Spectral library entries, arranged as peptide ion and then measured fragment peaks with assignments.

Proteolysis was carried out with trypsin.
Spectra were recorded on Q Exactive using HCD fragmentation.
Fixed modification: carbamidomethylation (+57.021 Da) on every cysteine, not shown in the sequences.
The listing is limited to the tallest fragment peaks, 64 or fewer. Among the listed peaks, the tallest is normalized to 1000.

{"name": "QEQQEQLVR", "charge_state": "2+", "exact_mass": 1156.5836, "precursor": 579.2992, "x": [101.0715, 102.0555, 129.0662, 129.1022, 130.0501, 136.0761, 146.0926, 147.1128, 155.0821, 167.0815, 173.0924, 175.1192, 195.0765, 201.0870, 212.1030, 213.0869, 223.0715, 226.1187, 230.1138, 240.0981, 241.0811, 257.1244, 258.1086, 272.1251, 274.1875, 341.2188, 351.1300, 352.1134, 368.1566, 369.1409, 377.7145, 378.7144, 386.1676, 387.2718, 433.2333, 436.7203, 441.7436, 462.1617, 480.1708, 496.2124, 497.1992, 498.3084, 515.3308, 561.2924, 561.7823, 570.2947, 625.2587, 626.2441, 626.3646, 627.3509, 644.3732, 659.3595, 753.3206, 755.4114, 756.4175, 772.4329, 866.4282, 872.4324, 882.4833, 883.4672, 900.4906, 917.4253, 965.4707, 1029.5330], "abundance": [248, 59, 85, 34, 26, 35, 32, 28, 33, 30, 27, 441, 106, 79, 176, 124, 35, 34, 155, 298, 229, 52, 218, 27, 259, 26, 59, 35, 93, 263, 32, 42, 131, 242, 54, 60, 148, 36, 37, 41, 89, 53, 303, 72, 121, 1000, 27, 67, 44, 31, 420, 26, 39, 212, 212, 391, 79, 33, 53, 151, 416, 30, 33, 85], "assignment": ["a1", "immonium E", "", "", "", "", "", "", "", "", "", "y1", "", "", "", "", "", "", "a2", "b2-H2O", "b2-NH3", "int QQ", "b2", "", "y2", "int QLV", "", "", "b3-H2O", "b3-NH3", "y6-H2O++", "", "b3", "y3", "", "", "y7-H2O++", "", "", "b4-H2O", "b4-NH3", "y4-NH3", "y4", "", "", "precursor-H2O++", "b5-H2O", "b5-NH3", "y5-H2O", "y5-NH3", "y5", "", "b6-H2O", "y6-NH3", "", "y6", "", "", "y7-H2O", "y7-NH3", "y7", "", "b8-H2O", "y8"]}
ID confidence: 99%

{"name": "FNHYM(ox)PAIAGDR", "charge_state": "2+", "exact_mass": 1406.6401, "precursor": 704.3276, "x": [101.0713, 102.0557, 110.0718, 120.0815, 129.1028, 136.0758, 175.1192, 181.0613, 199.0716, 216.0981, 226.0824, 227.1031, 243.1079, 244.0931, 273.1348, 293.1142, 299.1391, 301.1295, 337.1149, 354.1421, 361.1989, 373.2004, 381.1680, 382.1521, 390.1651, 391.1686, 399.1781, 418.2025, 492.2176, 516.2335, 519.2077, 520.2123, 534.2517, 541.7731, 545.2169, 562.2451, 573.7725, 575.2411, 591.2483, 604.7998, 605.3013, 630.7938, 633.2925, 655.3088, 663.8130, 672.3284, 676.3370, 686.3289, 687.3133, 695.8156, 699.3802, 709.2754, 765.2980, 782.4166, 791.3185, 795.4025, 846.4147, 894.3491, 904.3999, 945.4792, 1009.3975, 1010.3860, 1033.4395, 1149.4495], "abundance": [133, 151, 470, 89, 219, 150, 474, 83, 93, 79, 249, 387, 102, 203, 98, 106, 117, 147, 125, 140, 486, 80, 120, 151, 203, 256, 572, 135, 126, 108, 184, 497, 143, 312, 108, 208, 573, 79, 99, 252, 260, 140, 130, 83, 211, 298, 266, 99, 79, 211, 1000, 167, 116, 492, 362, 87, 332, 124, 229, 511, 265, 106, 183, 112], "assignment": ["", "", "immonium H", "immonium F", "", "immonium Y", "y1", "", "", "", "", "", "", "int AGD", "", "", "", "", "", "", "", "", "b3-H2O", "b3-NH3", "", "", "b3", "y4", "", "", "", "", "", "y10-CH4SO++", "b4-NH3", "b4", "y10++", "", "", "", "", "y11++", "", "", "", "precursor-CH4SO++", "", "", "", "precursor-NH3++", "y7", "b5", "", "y8-CH4SO", "", "", "y8", "", "", "y9-CH4SO", "", "", "", ""]}
ID confidence: 99%

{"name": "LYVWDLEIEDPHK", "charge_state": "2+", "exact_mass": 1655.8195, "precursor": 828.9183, "x": [110.0715, 120.0811, 127.0871, 129.1026, 136.0758, 147.1128, 159.0918, 169.1339, 175.1198, 197.1287, 203.1030, 213.1595, 235.1191, 235.1452, 249.1600, 256.1305, 258.1600, 263.1393, 268.1658, 277.1550, 282.1816, 284.1710, 286.1555, 296.1970, 300.1936, 301.4970, 302.1136, 327.2023, 337.1875, 353.2191, 355.1992, 363.2152, 371.2292, 376.2235, 381.2249, 401.1828, 409.2867, 425.2776, 436.2567, 450.2729, 454.2666, 459.2604, 468.2821, 496.2474, 530.2932, 539.3558, 549.3403, 562.3024, 567.3512, 625.2952, 641.3078, 738.3772, 773.3870, 849.4078, 867.4198, 905.4948, 906.4954, 926.4393, 980.5047, 1039.5209, 1095.5338, 1148.6262, 1281.6135, 1380.6824], "abundance": [51, 112, 48, 58, 279, 65, 171, 90, 45, 113, 37, 73, 135, 38, 522, 45, 40, 1000, 53, 763, 75, 68, 54, 61, 46, 36, 62, 49, 107, 207, 131, 68, 101, 129, 543, 93, 59, 48, 169, 91, 45, 243, 166, 56, 47, 86, 218, 39, 196, 93, 37, 137, 37, 36, 148, 62, 72, 54, 169, 39, 300, 37, 357, 119], "assignment": ["immonium H", "", "", "y1-H2O", "immonium Y", "y1", "immonium W", "", "", "", "", "", "int PH", "int YV-CO", "a2", "", "int VW-CO", "int YV", "", "b2", "", "y2", "int VW", "", "", "", "int WD", "", "", "", "", "y3-H2O", "", "b3", "y3", "int VWD", "", "", "", "", "", "", "", "y4", "", "", "", "b4", "", "y5", "y10++", "y6", "", "y7-H2O", "y7", "", "", "", "y8", "", "y9", "", "y10", "y11"]}
ID confidence: 99%

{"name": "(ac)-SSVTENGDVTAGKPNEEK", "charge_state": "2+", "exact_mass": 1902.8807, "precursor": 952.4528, "x": [129.1026, 147.1134, 159.1138, 199.0718, 201.1237, 215.2607, 217.0826, 231.0982, 270.1467, 272.1727, 276.1558, 288.1562, 298.1404, 301.4964, 316.1515, 341.1431, 345.1432, 359.1952, 399.1880, 405.2014, 417.1996, 453.1730, 470.1866, 517.1927, 528.2297, 546.2415, 616.2953, 617.8611, 679.8359, 717.3230, 726.3441, 744.3714, 794.8785, 801.4103, 802.3969, 814.3456, 815.2960, 832.3300, 844.4138, 872.4501, 887.9188, 931.4174, 943.4485, 943.9472, 944.4315, 971.4673, 973.4968, 1004.4709, 1045.5221, 1072.5630, 1132.4928, 1187.5980, 1201.6156, 1244.6154, 1304.6326, 1329.6582, 1341.6255, 1342.5974, 1358.6639, 1470.6715, 1487.6919, 1548.7197, 1571.7029, 1588.7439], "abundance": [42, 67, 40, 173, 33, 115, 60, 63, 130, 190, 63, 209, 279, 61, 415, 33, 43, 56, 487, 42, 423, 32, 87, 150, 252, 55, 1000, 31, 113, 181, 38, 131, 235, 343, 44, 34, 40, 38, 45, 260, 106, 60, 50, 227, 114, 103, 441, 56, 41, 282, 36, 122, 61, 307, 34, 39, 62, 42, 325, 39, 217, 185, 51, 268], "assignment": ["y1-H2O", "y1", "", "b2-H2O", "int VT", "", "b2", "int TE", "", "", "y2", "a3", "b3-H2O", "", "b3", "", "int TEN", "", "b4-H2O", "y3", "b4", "", "int PNEE", "", "b5-H2O", "b5", "y5", "", "y13++", "", "", "", "y15++", "y7", "", "", "", "b8", "y16++", "y8", "", "", "precursor-H2O++", "precursor-NH3++", "", "", "y9", "", "", "y10", "", "y11", "", "y12", "", "", "y13-NH3", "", "y13", "y14-NH3", "y14", "", "", "y15"]}
ID confidence: 90%